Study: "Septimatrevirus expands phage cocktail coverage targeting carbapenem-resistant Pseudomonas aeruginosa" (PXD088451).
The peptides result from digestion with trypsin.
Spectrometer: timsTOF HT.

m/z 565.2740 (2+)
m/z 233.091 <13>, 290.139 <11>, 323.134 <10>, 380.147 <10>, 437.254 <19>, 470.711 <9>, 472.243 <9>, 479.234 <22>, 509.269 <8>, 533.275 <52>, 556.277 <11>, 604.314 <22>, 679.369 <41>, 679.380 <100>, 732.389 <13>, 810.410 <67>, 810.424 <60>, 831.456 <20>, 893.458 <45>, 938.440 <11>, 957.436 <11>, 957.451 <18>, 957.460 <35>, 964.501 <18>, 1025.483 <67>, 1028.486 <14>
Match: TAM[Oxidation]MIEYVR
Posterior probability: 0.95
PTMs: oxidation on M3; Explained intensity: 50%; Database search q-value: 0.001; Protein: Uncharacterized protein (A0A6M4B9Q4); Precursor neutral mass: 1128.533 Da; Order taken from the database: I5-E6, Y7-R9
Peak annotations: 437.254 y3, 479.234 y7(2+), 533.275 precursor-CH4SO(2+), 556.277 precursor-H2O(2+), 679.380 y5, 810.424 y6, 893.458 y7-CH4SO, 957.451 y7, 964.501 y8-CH4SO, 1028.486 y8